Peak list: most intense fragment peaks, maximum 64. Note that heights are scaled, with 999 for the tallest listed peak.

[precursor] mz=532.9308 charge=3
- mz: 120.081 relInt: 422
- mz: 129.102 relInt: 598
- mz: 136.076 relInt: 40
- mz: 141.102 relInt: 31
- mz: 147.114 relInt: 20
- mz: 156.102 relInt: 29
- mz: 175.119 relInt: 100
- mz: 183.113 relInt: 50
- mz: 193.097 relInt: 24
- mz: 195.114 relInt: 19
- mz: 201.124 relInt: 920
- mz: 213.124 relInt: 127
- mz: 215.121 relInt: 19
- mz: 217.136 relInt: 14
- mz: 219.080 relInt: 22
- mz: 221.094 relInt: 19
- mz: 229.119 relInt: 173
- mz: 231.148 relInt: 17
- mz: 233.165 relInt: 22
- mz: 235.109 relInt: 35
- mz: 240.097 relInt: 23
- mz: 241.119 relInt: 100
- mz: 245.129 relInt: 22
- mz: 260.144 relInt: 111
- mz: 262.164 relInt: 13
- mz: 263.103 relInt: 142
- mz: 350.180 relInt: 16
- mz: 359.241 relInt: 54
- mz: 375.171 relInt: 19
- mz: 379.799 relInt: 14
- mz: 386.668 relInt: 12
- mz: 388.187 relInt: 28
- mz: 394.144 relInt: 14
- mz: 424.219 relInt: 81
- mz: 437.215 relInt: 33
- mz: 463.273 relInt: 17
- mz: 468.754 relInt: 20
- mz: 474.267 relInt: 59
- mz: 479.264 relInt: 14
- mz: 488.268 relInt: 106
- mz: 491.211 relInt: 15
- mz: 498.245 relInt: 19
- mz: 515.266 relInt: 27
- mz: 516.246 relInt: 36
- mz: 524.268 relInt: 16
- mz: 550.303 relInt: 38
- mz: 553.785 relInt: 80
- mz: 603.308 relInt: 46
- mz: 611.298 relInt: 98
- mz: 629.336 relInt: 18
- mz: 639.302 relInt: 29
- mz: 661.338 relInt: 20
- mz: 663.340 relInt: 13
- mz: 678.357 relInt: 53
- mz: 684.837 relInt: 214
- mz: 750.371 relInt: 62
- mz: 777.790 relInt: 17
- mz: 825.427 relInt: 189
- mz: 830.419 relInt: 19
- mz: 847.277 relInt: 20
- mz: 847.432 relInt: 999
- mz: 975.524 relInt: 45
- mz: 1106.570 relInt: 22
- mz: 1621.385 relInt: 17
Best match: DLFDMKPFEDALR
Match probability: 99%
Could also be: -
Mods: none
Chemical formula: C72H109N17O22S
Monoisotopic mass: 1595.7654 Da
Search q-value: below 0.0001
Neutral mass: 1595.771 Da
Stretches of unproven order: D1-L2, A11-L12
Matched peaks:
- mz: 120.081 relInt: 422 annotation: imm F
- mz: 129.102 relInt: 598 annotation: n/a
- mz: 136.076 relInt: 40 annotation: n/a
- mz: 141.102 relInt: 31 annotation: n/a
- mz: 147.114 relInt: 20 annotation: n/a
- mz: 156.102 relInt: 29 annotation: n/a
- mz: 175.119 relInt: 100 annotation: y1
- mz: 183.113 relInt: 50 annotation: n/a
- mz: 193.097 relInt: 24 annotation: n/a
- mz: 195.114 relInt: 19 annotation: n/a
- mz: 201.124 relInt: 920 annotation: a2
- mz: 213.124 relInt: 127 annotation: n/a
- mz: 215.121 relInt: 19 annotation: n/a
- mz: 217.136 relInt: 14 annotation: int. PF-CO
- mz: 219.080 relInt: 22 annotation: n/a
- mz: 221.094 relInt: 19 annotation: n/a
- mz: 229.119 relInt: 173 annotation: b2
- mz: 231.148 relInt: 17 annotation: n/a
- mz: 233.165 relInt: 22 annotation: n/a
- mz: 235.109 relInt: 35 annotation: int. FD-CO
- mz: 240.097 relInt: 23 annotation: n/a
- mz: 241.119 relInt: 100 annotation: n/a
- mz: 245.129 relInt: 22 annotation: int. PF
- mz: 260.144 relInt: 111 annotation: int. MK
- mz: 262.164 relInt: 13 annotation: n/a
- mz: 263.103 relInt: 142 annotation: int. FD
- mz: 350.180 relInt: 16 annotation: n/a
- mz: 359.241 relInt: 54 annotation: y3
- mz: 375.171 relInt: 19 annotation: int. DMK
- mz: 379.799 relInt: 14 annotation: n/a
- mz: 386.668 relInt: 12 annotation: n/a
- mz: 388.187 relInt: 28 annotation: n/a
- mz: 394.144 relInt: 14 annotation: int. FDM
- mz: 424.219 relInt: 81 annotation: y7++
- mz: 437.215 relInt: 33 annotation: n/a
- mz: 463.273 relInt: 17 annotation: n/a
- mz: 468.754 relInt: 20 annotation: n/a
- mz: 474.267 relInt: 59 annotation: y4
- mz: 479.264 relInt: 14 annotation: y8-H2O++
- mz: 488.268 relInt: 106 annotation: y8++
- mz: 491.211 relInt: 15 annotation: b4
- mz: 498.245 relInt: 19 annotation: n/a
- mz: 515.266 relInt: 27 annotation: n/a
- mz: 516.246 relInt: 36 annotation: n/a
- mz: 524.268 relInt: 16 annotation: n/a
- mz: 550.303 relInt: 38 annotation: n/a
- mz: 553.785 relInt: 80 annotation: y9++
- mz: 603.308 relInt: 46 annotation: y5
- mz: 611.298 relInt: 98 annotation: y10++
- mz: 629.336 relInt: 18 annotation: n/a
- mz: 639.302 relInt: 29 annotation: n/a
- mz: 661.338 relInt: 20 annotation: n/a
- mz: 663.340 relInt: 13 annotation: n/a
- mz: 678.357 relInt: 53 annotation: n/a
- mz: 684.837 relInt: 214 annotation: y11++
- mz: 750.371 relInt: 62 annotation: y6
- mz: 777.790 relInt: 17 annotation: n/a
- mz: 825.427 relInt: 189 annotation: n/a
- mz: 830.419 relInt: 19 annotation: n/a
- mz: 847.277 relInt: 20 annotation: n/a
- mz: 847.432 relInt: 999 annotation: y7
- mz: 975.524 relInt: 45 annotation: y8
- mz: 1106.570 relInt: 22 annotation: y9
- mz: 1621.385 relInt: 17 annotation: n/a

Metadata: The material is from Mus musculus. The study asks how loss of TNFα in muscle affects myoblast differentiation and which proteins in the TNFα pathway change. Primary myoblasts from floxed control and TNFα conditional knockout mice were differentiated for 2 days, and their nuclear and cytoplasmic proteins were profiled separately. The sample: material: primary myoblasts; genotype: floxed control (Tnf flox); time: 2 days differentiation; extract: nuclear protein fraction. Digest: trypsin. Instrument and fragmentation method: Orbitrap Exploris 480, HCD.